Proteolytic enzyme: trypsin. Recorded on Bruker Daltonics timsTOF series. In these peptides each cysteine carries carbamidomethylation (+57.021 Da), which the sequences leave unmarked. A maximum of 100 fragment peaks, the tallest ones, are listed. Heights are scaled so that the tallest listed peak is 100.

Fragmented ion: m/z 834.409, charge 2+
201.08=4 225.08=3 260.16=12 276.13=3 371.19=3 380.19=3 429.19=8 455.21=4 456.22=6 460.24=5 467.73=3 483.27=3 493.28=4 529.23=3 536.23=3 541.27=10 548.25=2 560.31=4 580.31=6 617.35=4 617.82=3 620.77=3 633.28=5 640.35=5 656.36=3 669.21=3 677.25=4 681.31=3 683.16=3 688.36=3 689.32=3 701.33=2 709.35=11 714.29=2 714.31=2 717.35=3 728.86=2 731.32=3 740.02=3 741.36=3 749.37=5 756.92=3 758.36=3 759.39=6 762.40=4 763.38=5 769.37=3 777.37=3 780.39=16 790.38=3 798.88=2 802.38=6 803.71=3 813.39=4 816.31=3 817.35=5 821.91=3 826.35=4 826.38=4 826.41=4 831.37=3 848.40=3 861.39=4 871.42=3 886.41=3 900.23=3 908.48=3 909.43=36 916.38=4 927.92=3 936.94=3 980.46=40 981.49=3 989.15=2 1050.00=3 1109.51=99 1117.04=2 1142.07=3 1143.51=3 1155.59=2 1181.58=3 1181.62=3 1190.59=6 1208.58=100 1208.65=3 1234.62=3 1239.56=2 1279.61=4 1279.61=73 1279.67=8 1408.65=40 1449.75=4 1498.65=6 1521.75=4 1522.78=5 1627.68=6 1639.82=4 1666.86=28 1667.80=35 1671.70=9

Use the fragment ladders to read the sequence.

Given a precursor m/z of 834.409 and a charge of 2+, the neutral mass equals 1666.803 Da.

y series, reading in from the C-terminus, initial value water plus a proton (19.018):
y2 260.16: +241.14 = a gap consistent with L/I + Q
y4 460.24: +200.08 = a gap consistent with A + E
y6 688.36: +228.12 = a gap consistent with D + L/I, or E + V
y7 759.39: +71.03 = A
Subtract the last y ion from the whole peptide (MH+): 908.42 = an unresolved gap

Here is the b series, read from the N-terminus and starting from a proton (1.007):
b? 380.19: +379.18 = an unresolved gap
b? 493.28: +113.09 = L/I
b? 580.31: +87.03 = S
b? 709.35: +129.04 = E
b? 780.39: +71.04 = A
b? 909.43: +129.04 = E
b? 980.46: +71.03 = A
b? 1109.51: +129.05 = E
b? 1208.58: +99.07 = V
b? 1279.61: +71.03 = A
b? 1408.65: +129.04 = E
b? 1521.75: +113.10 = L/I
MH+ - H2O - last b ion: 128.05 = Q

So far the sequence reads {379.18}LSEAEAEVAELQ, with masses in place of the unread parts. Leu and Ile weigh the same, so both are written L.

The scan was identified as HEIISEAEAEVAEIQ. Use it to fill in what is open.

Gap 379.18 -> HEI (379.186)
Whole peptide: calculated 1666.805 Da, measured 1666.803.

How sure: 99%
Annotation: b11 at 1208.58 | b10 at 1109.51 | b12 at 1279.61 | b13 at 1408.65 | b9 at 980.46 | b8 at 909.43 | parent at 1667.80 | b7 at 780.39 | y2 at 260.16 | b6 at 709.35 | y7 at 759.39 | b5 at 580.31 | y4 at 460.24 | b8²⁺ at 455.21 | internal EA at 201.08 | b4 at 493.28 | b14 at 1521.75 | y3-H2O at 371.19 | b3 at 380.19 | y6 at 688.36